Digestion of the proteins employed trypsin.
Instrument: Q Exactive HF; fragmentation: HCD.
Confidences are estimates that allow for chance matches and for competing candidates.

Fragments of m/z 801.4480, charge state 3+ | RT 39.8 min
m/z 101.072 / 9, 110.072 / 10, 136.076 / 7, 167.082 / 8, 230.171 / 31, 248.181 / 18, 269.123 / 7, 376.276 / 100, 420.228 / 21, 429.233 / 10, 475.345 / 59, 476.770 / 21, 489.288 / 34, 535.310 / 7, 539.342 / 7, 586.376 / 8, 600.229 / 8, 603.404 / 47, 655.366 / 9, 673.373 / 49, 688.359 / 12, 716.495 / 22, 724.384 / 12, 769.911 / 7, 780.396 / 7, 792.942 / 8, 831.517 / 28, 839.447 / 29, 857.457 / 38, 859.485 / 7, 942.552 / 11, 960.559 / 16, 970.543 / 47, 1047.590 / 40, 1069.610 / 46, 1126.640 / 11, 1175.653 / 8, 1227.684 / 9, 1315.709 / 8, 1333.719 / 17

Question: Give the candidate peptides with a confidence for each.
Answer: [TMT6plex]-TSAPSPSLVGTQSEDLQVK[TMT6plex] (99%)

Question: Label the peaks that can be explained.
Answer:
mz,ion
376.276,y1
475.345,y2
603.404,y3
716.495,y4
831.517,y5
960.559,y6
1047.590,y7
1175.653,y8
1333.719,y10
489.288,b3
673.373,b5
857.457,b7
970.543,b8
1069.610,b9
1126.640,b10
1227.684,b11
586.376,y3-NH3
942.552,y6-H2O
1315.709,y10-H2O
655.366,b5-H2O
839.447,b7-H2O
101.072,immonium Q
230.171,tag ion

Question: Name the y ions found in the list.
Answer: y1, y2, y3, y4, y5, y6, y7, y8 and y10.

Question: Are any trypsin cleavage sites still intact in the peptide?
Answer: Count: 0.